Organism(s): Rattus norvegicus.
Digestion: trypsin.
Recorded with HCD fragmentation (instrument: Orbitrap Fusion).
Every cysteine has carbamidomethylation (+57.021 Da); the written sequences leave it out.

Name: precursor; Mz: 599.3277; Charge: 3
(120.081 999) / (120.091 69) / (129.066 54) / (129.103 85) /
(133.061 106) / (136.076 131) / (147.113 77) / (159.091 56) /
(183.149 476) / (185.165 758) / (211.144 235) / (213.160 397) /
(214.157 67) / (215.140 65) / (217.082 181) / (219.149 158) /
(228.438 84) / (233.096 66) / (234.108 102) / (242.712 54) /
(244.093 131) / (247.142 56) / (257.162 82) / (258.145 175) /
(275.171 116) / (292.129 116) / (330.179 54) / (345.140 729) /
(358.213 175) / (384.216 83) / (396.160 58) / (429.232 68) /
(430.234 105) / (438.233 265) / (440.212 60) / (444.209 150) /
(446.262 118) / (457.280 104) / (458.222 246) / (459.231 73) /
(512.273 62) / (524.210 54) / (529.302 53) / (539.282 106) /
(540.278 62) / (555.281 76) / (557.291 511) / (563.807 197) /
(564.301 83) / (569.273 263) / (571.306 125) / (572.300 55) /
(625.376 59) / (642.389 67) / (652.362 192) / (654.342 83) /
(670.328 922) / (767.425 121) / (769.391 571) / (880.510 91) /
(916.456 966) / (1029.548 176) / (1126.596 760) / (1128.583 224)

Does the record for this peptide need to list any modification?
No, none.

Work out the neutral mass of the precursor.
1794.961 Da, from (m/z − 1.00728) × 3.

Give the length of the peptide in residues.
The peptide has 15 residues.

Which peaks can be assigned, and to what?
- imm F, 120.08
- y7, 916.46
- y5, 670.33
- y9, 1126.60
- a2, 185.17
- int. TDQ, 345.14
- y6, 769.39
- b5, 557.29
- int. IP-CO, 183.15
- b2, 213.16
- y3, 438.23
- y4, 569.27
- int. ITDQ, 458.22
- int. IP, 211.14
- y9²⁺, 563.81
- b6-H2O, 652.36
- int. TD, 217.08
- y8, 1029.55
- int. PIF, 358.21
- y2-NH3, 258.15
- int. FV-CO, 219.15
- int. DQ, 244.09
- imm Y, 136.08
- b7, 767.43
- int. YQ, 292.13
- y2, 275.17
- b5-H2O, 539.28
- int. PIFV, 457.28
- b8, 880.51
- y1-H2O, 129.10
- y2-H2O, 257.16
- y1, 147.11
- y9-NH3²⁺, 555.28
- b4, 429.23
- int. TM, 233.10
- int. IT, 215.14
- int. TMY, 396.16
- int. FV, 247.14

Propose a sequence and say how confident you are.
VITDQIPIFVTMYQK
Certainty: 0.99
Also possible: none found

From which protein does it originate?
Transmembrane glycoprotein NMB (Gpnmb, Q6P7C7), residues 231 to 245.

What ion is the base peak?
The ion observed at m/z 120.081 is imm F. It represents the immonium ion of phenylalanine.

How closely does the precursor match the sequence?
Taking 599.3269 as the calculated m/z, the error equals +1.3 ppm.